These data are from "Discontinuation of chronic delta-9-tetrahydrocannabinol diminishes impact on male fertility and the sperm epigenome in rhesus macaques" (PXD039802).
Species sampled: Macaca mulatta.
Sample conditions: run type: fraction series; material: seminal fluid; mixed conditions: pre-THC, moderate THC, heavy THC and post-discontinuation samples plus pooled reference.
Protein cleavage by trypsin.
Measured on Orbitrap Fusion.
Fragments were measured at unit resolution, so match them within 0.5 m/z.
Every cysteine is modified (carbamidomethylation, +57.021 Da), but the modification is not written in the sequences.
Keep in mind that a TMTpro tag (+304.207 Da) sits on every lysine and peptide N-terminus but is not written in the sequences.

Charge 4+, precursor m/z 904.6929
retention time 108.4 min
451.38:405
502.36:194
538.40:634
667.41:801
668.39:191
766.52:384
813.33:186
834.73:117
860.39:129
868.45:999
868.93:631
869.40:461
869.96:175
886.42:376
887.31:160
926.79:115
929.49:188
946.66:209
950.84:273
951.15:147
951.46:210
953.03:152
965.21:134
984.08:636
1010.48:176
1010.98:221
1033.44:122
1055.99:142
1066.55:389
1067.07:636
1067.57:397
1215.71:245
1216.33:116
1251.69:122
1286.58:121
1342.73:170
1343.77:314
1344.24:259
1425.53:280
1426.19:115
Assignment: SHCLAEVEN(deam)DEM(ox)PADLPSLAADYVESK (prob. 0.55); else something else (prob. 0.45)
Identified fragments:
mz,ion
451.38,y1
538.40,y2
667.41,y3
668.39,y3 isotope
766.52,y4
868.93,b12(2+)
929.49,y5
953.03,b14(2+)
1010.48,b15(2+)
1067.07,b16(2+)
1215.71,b19(2+)
1286.58,b21(2+)
1344.24,b22(2+)
1425.53,b23(2+)